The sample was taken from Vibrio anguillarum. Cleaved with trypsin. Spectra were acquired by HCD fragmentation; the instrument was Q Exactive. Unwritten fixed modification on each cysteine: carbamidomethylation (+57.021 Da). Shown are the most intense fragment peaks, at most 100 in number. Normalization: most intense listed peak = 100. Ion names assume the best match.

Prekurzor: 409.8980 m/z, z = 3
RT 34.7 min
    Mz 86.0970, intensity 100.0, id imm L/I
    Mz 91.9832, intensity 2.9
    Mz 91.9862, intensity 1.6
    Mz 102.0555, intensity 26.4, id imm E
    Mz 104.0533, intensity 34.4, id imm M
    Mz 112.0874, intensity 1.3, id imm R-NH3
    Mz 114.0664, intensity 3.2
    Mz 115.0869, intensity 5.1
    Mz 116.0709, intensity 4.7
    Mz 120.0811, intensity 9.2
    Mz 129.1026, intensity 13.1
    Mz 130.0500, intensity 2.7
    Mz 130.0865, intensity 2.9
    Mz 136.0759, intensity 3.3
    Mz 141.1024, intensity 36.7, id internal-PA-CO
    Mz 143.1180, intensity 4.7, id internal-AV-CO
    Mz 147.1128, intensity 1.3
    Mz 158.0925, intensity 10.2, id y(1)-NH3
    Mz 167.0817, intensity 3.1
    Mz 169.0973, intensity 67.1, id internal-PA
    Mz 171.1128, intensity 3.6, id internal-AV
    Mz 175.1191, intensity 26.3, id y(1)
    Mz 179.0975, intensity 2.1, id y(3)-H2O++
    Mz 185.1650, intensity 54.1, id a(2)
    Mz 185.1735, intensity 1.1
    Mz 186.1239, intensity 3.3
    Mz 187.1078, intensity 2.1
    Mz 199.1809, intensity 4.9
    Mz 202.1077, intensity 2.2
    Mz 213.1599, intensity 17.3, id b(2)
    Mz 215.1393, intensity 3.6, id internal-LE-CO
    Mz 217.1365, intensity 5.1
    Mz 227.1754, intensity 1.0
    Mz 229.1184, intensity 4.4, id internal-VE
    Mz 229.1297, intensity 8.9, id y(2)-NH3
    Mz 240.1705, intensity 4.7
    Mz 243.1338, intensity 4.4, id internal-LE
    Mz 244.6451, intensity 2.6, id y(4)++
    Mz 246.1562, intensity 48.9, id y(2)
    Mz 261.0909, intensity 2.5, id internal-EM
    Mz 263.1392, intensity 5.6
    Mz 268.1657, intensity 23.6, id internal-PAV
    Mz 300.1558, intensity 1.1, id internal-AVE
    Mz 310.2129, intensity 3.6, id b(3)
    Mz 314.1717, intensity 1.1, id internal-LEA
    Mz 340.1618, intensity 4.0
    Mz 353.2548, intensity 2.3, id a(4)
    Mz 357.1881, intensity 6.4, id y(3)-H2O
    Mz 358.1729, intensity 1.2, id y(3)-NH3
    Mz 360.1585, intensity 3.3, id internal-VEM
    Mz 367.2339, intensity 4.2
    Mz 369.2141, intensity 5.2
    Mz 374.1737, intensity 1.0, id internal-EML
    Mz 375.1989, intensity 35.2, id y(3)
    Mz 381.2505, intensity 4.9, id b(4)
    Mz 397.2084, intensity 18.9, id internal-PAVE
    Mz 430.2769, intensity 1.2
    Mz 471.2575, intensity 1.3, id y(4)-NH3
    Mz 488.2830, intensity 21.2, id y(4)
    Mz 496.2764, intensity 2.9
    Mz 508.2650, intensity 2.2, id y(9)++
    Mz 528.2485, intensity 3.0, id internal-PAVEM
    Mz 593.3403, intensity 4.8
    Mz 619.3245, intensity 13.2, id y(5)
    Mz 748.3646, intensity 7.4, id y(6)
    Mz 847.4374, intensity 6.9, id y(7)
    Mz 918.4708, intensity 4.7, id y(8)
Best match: VLPAVEMLEAR 0.99
Formula: C54H94N14O16S | Monoisotopic mass: 1226.6693 Da | Error: +2.3 ppm | Intensity explained: 86% | Taxon: Vibrio anguillarum